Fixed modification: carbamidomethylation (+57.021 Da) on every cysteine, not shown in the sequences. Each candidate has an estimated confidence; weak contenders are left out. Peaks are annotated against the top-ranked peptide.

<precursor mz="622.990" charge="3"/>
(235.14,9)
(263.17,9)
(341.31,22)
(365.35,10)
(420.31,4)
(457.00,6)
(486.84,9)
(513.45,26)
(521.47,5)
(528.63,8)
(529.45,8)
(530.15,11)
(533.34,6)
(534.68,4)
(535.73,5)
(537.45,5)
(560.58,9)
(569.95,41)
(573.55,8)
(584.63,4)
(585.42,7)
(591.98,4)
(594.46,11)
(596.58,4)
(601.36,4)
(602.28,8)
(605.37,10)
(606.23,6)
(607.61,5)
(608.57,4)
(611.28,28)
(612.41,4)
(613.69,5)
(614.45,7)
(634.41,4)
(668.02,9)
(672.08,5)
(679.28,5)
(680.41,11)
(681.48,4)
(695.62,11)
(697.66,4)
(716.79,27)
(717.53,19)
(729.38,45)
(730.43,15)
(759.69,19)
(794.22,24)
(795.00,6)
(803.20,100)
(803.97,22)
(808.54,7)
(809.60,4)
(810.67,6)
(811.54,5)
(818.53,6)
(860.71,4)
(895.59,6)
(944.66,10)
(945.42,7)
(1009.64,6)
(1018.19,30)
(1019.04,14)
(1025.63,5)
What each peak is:
  420.31 y3 +CLK
  533.34 y4 +L
  680.41 y5 +F
  808.54 y6 +Q
  895.59 y7 +S
  695.62 y11²⁺
  759.69 y12²⁺ +Q
  803.20 y13²⁺ +S
  263.17 b2 +DF
  634.41 b5 +SQR
  486.84 b8²⁺ +PQL
  594.46 b10²⁺ +SQ
  668.02 b11²⁺ +F
  235.14 a2
  681.48 y5 M+1
  809.60 y6 M+1
Assignment: DFSQRPQLSQFLCLK
Chance of being right: 99%
PTMs: only the fixed ones | Calculated monoisotopic mass: 1865.9458 Da | Matched intensity: 30% | Backbone bonds with an ion: 9 of 14 | Precursor neutral mass: 1865.948 Da | Order not shown by the fragments: D1-F2, P6-L8, C13-K15

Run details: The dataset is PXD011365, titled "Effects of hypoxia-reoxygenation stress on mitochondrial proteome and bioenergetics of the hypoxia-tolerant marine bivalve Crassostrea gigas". The origin of the sample is Magallana gigas. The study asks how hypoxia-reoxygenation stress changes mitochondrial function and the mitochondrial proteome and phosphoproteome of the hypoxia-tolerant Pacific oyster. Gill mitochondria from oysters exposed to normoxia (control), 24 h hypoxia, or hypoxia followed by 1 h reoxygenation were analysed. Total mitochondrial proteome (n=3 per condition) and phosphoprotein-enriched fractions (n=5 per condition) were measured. Conditions of this sample: material: gill mitochondria; extract: phosphoprotein-enriched mitochondrial proteins. Digestion enzyme: trypsin. The fragment scans are low resolution (about ±0.5 m/z).